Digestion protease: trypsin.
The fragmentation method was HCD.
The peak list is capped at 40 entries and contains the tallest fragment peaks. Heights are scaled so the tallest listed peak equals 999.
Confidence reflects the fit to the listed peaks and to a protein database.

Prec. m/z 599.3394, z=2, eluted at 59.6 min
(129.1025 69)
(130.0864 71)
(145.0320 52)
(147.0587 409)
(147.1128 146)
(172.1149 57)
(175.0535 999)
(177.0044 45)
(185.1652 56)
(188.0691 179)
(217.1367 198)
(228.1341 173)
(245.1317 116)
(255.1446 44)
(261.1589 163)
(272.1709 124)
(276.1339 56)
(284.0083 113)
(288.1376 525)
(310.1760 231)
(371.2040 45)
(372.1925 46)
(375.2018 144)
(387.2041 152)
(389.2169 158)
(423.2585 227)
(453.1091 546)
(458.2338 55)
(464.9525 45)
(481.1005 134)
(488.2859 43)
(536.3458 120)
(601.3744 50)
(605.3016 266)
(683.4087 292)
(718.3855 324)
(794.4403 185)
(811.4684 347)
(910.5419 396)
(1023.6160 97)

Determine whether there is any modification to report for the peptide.
Yes: carbamylation on the N-terminus.

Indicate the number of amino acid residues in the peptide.
The peptide is 9 residues long.

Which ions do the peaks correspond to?
m/z 175.0535: b1
m/z 288.1376: b2
m/z 147.0587: a1
m/z 910.5419: y7
m/z 811.4684: y6
m/z 683.4087: y5
m/z 310.1760: y2
m/z 423.2585: y3
m/z 794.4403: y6-NH3
m/z 228.1341: int(VQ)
m/z 261.1589: int(FL)
m/z 389.2169: int(QFL)
m/z 387.2041: b3
m/z 147.1128: y1
m/z 375.2018: int(VQF)
m/z 536.3458: y4
m/z 1023.6160: y8
m/z 130.0864: y1-NH3
m/z 129.1025: y1-H2O
m/z 276.1339: int(QF)
m/z 488.2859: int(LVQF)

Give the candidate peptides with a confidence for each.
(carb)-MLVQFLLYK
Posterior probability: 0.99

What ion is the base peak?
m/z 175.0535 is b1: the first residue (M), charge 1+.

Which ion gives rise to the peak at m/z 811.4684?
For m/z 811.4684, the assignment is y6: the last 6 residues (QFLLYK), charge 1+.

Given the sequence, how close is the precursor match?
The m/z should be 599.3387 in theory, so the error is +1.2 ppm.

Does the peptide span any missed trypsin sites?
None.